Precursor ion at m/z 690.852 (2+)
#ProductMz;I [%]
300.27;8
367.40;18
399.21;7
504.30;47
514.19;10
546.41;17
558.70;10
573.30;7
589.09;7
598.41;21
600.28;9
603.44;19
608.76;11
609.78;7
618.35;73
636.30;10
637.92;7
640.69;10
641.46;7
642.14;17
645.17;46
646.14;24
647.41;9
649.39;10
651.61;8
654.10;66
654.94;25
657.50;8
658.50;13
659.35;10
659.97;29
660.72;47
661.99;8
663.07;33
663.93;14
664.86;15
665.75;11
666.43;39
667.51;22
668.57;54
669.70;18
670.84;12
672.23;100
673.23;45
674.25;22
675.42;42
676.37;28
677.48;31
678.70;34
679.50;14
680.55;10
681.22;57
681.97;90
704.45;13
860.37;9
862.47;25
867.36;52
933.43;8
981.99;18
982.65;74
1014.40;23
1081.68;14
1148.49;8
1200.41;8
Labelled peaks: b3 (300.27), y3 (367.40), b4 (399.21), y4 (504.30), b5 (514.19), y10(2+) (598.41), y5 (603.44), b6 (677.48), p-H2O(2+) (681.97), y6 (704.45), b8-NH3 (860.37), y7 (867.36), y8 (982.65), b9 (1014.40), y9 (1081.68), b11 (1200.41)
Proposed sequence: ANNVDYTVHSVR[Label:13C(6)]
Est. probability: 99%
Monoisotopic mass: 1379.6889 Da | Matched intensity: 28% | Backbone bonds with an ion: 9 of 11 | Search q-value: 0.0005 | Protein's organism: Mus musculus | Observed mass: 1379.689 Da

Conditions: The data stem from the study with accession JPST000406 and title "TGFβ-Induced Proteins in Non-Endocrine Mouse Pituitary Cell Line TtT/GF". The analysed material came from Mus musculus. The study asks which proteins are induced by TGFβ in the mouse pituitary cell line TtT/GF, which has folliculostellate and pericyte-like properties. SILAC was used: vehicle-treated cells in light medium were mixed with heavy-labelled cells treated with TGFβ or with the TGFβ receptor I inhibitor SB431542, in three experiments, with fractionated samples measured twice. Sample conditions: strain: TtT/GF; material: cultured cells; silac mix: vehicle (light) and TGFβ (heavy); fraction: fraction 16. The proteins were cleaved with trypsin. Measurements were performed with LTQ Orbitrap as the instrument. Fragment m/z values are accurate only to about 0.5.